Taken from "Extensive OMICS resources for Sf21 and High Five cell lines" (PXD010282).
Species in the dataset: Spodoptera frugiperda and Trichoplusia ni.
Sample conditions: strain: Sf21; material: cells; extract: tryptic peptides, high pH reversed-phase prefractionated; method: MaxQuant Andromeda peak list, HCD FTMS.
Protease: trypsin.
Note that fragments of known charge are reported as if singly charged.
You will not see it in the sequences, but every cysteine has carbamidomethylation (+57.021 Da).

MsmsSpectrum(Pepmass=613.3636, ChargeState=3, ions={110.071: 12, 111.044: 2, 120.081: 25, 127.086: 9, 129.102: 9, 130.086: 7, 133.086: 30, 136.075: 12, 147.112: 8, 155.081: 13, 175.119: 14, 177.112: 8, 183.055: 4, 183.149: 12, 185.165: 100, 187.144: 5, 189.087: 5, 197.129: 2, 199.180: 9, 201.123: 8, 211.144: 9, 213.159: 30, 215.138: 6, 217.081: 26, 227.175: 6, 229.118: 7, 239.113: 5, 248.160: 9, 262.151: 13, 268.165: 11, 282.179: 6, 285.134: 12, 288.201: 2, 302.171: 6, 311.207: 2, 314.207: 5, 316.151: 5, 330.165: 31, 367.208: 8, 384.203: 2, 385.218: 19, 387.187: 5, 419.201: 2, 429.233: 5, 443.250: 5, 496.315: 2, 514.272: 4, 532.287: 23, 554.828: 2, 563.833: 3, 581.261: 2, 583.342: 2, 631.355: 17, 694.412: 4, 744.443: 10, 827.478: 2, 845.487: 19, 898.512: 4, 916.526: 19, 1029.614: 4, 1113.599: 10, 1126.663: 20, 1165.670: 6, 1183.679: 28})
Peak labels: 147.112 is y1 | 248.160 is y2 | 385.218 is y3 | 532.287 is y4 | 631.355 is y5 | 744.443 is y6 | 845.487 is y7 | 916.526 is y8 | 1029.614 is y9 | 1126.663 is y10 | 563.833 is y10 2+ | 1183.679 is y11 | 213.159 is b2 | 314.207 is b3 | 429.233 is b4 | 129.102 is y1-H2O | 130.086 is y1-NH3 | 367.208 is y3-H2O | 514.272 is y4-H2O | 827.478 is y7-H2O | 898.512 is y8-H2O | 554.828 is y10-H2O 2+ | 1165.670 is y11-H2O | 583.342 is y11-H2O 2+ | 694.412 is b7-H2O | 185.165 is a2 | 127.086 is internal-GP-CO | 155.081 is internal-GP | 183.149 is internal-PL-CO | 187.144 is internal-TL-CO | 189.087 is internal-TD-CO | 197.129 is internal-TL-H2O | 199.180 is internal-LL-CO | 201.123 is internal-VT | 211.144 is internal-PL | 215.138 is internal-TL | 217.081 is internal-TD | 227.175 is internal-LL | 229.118 is internal-DL | 239.113 is internal-HT | 268.165 is internal-LGP | 282.179 is internal-PLA | 285.134 is internal-FH | 316.151 is internal-VTD | 330.165 is internal-TDL | 384.203 is internal-VFH | 443.250 is internal-TDLL | 496.315 is internal-PLATL | 110.071 is Imm-H | 120.081 is Imm-F
Assignment: LVTDLLGPLATLVFHTK - confident, 99%
Modified residues: none; Molecular formula: C87H144N20O23; Calculated mass: 1837.0713 Da; Matched intensity: 84%; Cleavages seen: 14 of 16; Measured neutral mass: 1837.069 Da